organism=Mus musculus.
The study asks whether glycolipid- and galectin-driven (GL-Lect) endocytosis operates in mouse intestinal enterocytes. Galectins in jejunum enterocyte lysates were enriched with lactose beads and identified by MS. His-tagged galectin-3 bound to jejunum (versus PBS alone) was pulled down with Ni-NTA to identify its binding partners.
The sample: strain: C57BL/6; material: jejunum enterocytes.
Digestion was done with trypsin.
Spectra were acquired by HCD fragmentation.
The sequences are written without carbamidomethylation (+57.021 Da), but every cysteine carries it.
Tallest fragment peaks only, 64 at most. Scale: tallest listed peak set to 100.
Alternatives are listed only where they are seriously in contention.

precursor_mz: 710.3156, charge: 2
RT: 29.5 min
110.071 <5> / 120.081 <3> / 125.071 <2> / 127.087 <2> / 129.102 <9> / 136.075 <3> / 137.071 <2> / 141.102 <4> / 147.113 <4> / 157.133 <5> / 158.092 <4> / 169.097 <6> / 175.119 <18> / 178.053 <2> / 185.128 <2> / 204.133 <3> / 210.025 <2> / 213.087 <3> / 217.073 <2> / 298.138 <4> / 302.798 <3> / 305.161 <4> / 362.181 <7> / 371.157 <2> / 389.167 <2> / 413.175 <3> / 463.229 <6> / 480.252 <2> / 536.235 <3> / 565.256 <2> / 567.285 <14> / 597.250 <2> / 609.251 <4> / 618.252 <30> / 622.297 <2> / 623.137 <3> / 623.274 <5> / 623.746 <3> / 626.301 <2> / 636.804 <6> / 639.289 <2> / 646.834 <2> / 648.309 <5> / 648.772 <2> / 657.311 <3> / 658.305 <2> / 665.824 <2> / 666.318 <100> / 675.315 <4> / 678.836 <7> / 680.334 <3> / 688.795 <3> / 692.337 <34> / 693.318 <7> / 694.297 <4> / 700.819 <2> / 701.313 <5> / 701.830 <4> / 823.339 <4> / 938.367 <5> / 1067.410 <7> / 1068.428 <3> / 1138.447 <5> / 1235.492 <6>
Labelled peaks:
175.119  y1
565.256  y5
694.297  y6
823.339  y7
938.367  y8
1067.410  y9
1138.447  y10
1235.492  y11
618.252  y11^2
185.128  b2
158.092  y1-NH3
609.251  y11-H2O^2
157.133  a2
701.313  parent-H2O^2
298.138  PAE internal
Top hit: ALPAEDEESSESR
Estimated probability: 99%
Mods: none | Calculated monoisotopic mass: 1418.6161 Da | Error: +0.4 ppm | Cleavages seen: 8 of 12 | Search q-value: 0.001 | From protein: General transcription factor II-I (Gtf2i, Q9ESZ8) | Protein positions: 8-20 | Taxon: Mus musculus | Measured neutral mass: 1418.617 Da | Residues whose order the peaks leave open: A1-L2, S9-S12